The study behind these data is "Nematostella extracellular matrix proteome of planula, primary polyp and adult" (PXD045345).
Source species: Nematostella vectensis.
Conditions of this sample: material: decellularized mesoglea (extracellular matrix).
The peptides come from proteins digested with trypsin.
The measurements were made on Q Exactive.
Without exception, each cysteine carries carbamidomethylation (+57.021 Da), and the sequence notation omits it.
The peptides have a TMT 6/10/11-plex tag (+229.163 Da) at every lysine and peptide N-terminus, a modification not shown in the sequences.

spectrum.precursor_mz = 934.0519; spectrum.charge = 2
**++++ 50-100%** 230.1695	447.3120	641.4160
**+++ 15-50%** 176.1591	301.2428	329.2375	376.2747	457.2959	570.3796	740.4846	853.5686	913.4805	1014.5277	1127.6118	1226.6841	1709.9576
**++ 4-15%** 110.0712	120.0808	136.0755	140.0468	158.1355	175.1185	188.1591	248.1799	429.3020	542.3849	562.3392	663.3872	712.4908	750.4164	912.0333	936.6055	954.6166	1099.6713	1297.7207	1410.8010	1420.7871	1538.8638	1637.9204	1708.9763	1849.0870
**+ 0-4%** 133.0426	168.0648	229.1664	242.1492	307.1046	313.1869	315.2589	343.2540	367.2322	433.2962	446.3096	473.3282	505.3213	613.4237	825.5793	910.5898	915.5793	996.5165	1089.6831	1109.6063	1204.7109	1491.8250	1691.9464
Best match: VQLAVITYSTDAK (99%)
PTMs: only the fixed ones
Mass error: +1.3 ppm
Share of listed intensity explained: 81%
Source protein: VWFA domain-containing protein (NEMVEDRAFT_v1g149189, A7T7P9)
Position in protein: 54-66
Taxon: Nematostella vectensis
Measured neutral mass: 1866.089 Da
Annotation:
230.1695 → whole tag
447.3120 → y2
641.4160 → b4
740.4846 → b5
457.2959 → b2
329.2375 → b1
376.2747 → y1
570.3796 → b3
1127.6118 → y8
1014.5277 → y7
853.5686 → b6
301.2428 → a1
913.4805 → y6
1226.6841 → y9
1297.7207 → y10
750.4164 → y5
1420.7871 → b11
136.0755 → imm. Y
954.6166 → b7
542.3849 → a3
562.3392 → y3
1410.8010 → y11
1538.8638 → y12
663.3872 → y4
712.4908 → a5
1099.6713 → b8-18
936.6055 → b7-18
429.3020 → a2
1204.7109 → b9
313.1869 → internal QLA
613.4237 → a4
825.5793 → a6
1491.8250 → b12
242.1492 → internal QL
1109.6063 → y8-18
996.5165 → y7-18